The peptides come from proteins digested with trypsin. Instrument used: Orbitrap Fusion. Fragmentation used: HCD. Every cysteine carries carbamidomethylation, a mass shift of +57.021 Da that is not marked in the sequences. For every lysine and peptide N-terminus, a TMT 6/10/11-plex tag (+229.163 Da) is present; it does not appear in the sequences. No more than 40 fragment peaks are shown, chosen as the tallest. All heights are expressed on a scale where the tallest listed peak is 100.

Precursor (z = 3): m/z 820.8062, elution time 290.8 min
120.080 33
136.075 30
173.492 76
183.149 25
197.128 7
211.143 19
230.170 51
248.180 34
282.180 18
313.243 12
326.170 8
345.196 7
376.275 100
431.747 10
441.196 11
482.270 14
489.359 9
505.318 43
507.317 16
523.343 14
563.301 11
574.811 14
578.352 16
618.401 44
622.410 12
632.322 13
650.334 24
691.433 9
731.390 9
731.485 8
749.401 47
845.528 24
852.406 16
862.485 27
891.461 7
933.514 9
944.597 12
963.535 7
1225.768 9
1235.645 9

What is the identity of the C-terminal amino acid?
Lysine, symbol K.

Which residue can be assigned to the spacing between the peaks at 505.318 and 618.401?
That is a gap of 113.083, so it matches leucine or isoleucine (L/I) (residue mass 113.084).

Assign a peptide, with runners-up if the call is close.
DFASVLTNASPLAVNLLEK, 99%

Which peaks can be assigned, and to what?
120.08  imm. F
183.15  int(PL-CO)
211.14  int(PL)
230.17  whole tag
282.18  int(PLA)
345.20  b1
376.28  y1
505.32  y2
563.30  b3
618.40  y3
632.32  b4-H2O
650.33  b4
731.39  b5-H2O
731.49  y4
749.40  b5
845.53  y5
862.49  b6
944.60  y6
963.54  b7
1225.77  y9
1235.65  b10

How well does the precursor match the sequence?
Error -3.0 ppm vs. calculated m/z 820.8087.

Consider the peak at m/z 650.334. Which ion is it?
The signal at m/z 650.334 corresponds to b4, namely the first 4 residues (DFAS), charge 1+.